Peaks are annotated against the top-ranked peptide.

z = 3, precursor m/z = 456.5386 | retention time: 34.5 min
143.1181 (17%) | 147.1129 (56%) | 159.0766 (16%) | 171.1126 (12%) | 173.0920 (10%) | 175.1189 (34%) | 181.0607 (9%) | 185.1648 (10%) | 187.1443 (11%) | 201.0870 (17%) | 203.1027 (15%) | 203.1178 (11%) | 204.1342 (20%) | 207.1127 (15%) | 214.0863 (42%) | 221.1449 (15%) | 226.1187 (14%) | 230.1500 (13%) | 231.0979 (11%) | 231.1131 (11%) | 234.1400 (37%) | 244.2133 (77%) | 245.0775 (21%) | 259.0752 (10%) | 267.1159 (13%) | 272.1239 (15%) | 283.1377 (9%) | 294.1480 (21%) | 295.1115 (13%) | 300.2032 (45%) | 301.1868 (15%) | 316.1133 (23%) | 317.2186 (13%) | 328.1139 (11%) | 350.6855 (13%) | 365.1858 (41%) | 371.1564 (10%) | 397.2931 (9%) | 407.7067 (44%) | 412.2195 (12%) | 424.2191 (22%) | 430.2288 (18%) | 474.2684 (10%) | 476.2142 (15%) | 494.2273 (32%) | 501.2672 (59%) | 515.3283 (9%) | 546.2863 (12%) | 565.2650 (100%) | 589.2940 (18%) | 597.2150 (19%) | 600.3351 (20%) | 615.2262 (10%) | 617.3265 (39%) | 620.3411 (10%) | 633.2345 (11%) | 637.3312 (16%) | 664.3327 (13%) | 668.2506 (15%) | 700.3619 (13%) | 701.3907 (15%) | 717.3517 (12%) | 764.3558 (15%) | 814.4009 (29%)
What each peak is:
147.11,y1
159.08,b2
230.15,y2-CH4SO
272.12,internal AEA
283.14,y5^2
294.15,y2
301.19,y3-CH4SO
316.11,internal DEA
365.19,y3
371.16,b4-H2O
430.23,y4-CH4SO
476.21,y4-H2O
494.23,y4
501.27,y5-CH4SO
565.27,y5
600.34,y6-CH4SO
615.23,b6-H2O
633.23,b6
664.33,y6
Call: ASTEDEAVAEAM(+15.99)K (firm)
Chemical formula: C54H90N14O25S
Calculated mass: 1366.5922 Da
Precursor mass error: +1.3 ppm
Explained intensity: 37%
Bond coverage: 8 of 12
Organism: Entamoeba histolytica
Precursor neutral mass: 1366.594 Da

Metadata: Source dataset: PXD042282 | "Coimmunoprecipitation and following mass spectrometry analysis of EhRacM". Organism of origin: Entamoeba histolytica HM-1:IMSS. Recorded for this sample: strain: HM-1:IMSS; material: trophozoites; genotype: HA-EhRacM overexpression; treatment: DSP crosslinking; medium: BIS medium; extract: anti-HA co-immunoprecipitation eluate. Cleaved with trypsin. Note that the instrument was Orbitrap Fusion Lumos.